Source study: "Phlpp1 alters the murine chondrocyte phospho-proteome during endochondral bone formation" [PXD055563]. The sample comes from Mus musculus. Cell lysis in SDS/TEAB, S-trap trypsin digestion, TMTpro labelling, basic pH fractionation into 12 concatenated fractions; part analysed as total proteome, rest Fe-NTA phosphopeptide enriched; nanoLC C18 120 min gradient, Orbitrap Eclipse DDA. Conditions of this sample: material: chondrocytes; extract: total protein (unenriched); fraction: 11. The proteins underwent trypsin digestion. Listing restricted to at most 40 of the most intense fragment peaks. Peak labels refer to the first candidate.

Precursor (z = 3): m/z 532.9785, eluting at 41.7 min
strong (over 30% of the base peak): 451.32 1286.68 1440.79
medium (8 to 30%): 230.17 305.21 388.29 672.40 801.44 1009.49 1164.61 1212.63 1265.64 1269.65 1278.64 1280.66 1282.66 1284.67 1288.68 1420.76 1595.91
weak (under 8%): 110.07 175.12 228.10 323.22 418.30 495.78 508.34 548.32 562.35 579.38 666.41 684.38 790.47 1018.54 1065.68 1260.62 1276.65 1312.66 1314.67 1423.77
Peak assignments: cleaved tag (305.21), b1 (418.30), y1 (451.32), y2-NH3 (562.35), y2 (579.38), b3-NH3 (672.40), b4-NH3 (801.44), b6 (1018.54)
What it could be:
1. [TMTpro]-LRDEAEQK[TMTpro] [90%]
Modified residues: a TMTpro tag on the N-terminus and a TMTpro tag on K8
Molecular formula: C56[13C]14H119N15[15N]4O22
Monoisotopic mass: 1595.9128 Da
Error: +0.5 ppm
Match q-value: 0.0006
Protein: Cingulin-like protein 1 (Cgnl1, Q6AW69)
Residues: 918-925
Observed mass: 1595.914 Da
Stretches of unproven order: R2-E6